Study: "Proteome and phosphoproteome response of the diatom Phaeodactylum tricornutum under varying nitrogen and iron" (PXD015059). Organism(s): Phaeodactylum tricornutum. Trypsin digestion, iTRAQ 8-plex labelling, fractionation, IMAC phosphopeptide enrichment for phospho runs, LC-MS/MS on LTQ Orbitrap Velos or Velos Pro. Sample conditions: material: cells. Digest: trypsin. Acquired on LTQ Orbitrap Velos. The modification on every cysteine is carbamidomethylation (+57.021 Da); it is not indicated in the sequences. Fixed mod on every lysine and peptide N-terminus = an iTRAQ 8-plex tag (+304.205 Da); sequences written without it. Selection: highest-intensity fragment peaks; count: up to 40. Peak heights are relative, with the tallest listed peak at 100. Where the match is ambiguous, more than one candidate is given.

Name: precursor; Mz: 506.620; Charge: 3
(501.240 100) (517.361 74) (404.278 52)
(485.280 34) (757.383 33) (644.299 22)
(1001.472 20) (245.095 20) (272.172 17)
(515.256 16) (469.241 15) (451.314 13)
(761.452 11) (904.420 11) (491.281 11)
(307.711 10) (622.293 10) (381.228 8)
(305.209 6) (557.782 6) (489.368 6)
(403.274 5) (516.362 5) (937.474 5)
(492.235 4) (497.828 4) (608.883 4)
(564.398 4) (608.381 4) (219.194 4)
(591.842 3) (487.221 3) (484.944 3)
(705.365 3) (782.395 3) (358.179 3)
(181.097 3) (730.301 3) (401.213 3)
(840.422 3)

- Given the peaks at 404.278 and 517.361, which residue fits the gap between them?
  It works out to 113.083, which fits leucine or isoleucine (L/I) (residue mass 113.084).

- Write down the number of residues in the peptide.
  10 amino acid residues.

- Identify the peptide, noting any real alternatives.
  VLPM[Oxidation]LENEPR
Est. probability: 90%
Lower-ranked matches: none found

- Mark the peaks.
  272.172 [y2], 401.213 [y3], 515.256 [y4], 644.299 [y5], 757.383 [y6], 904.420 [y7], 1001.472 [y8], 501.240 [y8^2+], 557.782 [y9^2+], 404.278 [b1], 517.361 [b2], 761.452 [b4], 840.422 [y7-CH4SO], 937.474 [y8-CH4SO], 469.241 [y8-CH4SO^2+], 492.235 [y8-H2O^2+], 489.368 [a2], 485.280 [parent-CH4SO^3+], 245.095 [internal PM[Oxidation]], 358.179 [internal LPM[Oxidation]], 487.221 [internal PM[Oxidation]LE]

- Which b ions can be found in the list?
  b1, b2 and b4.

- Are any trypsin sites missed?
  No missed cleavages.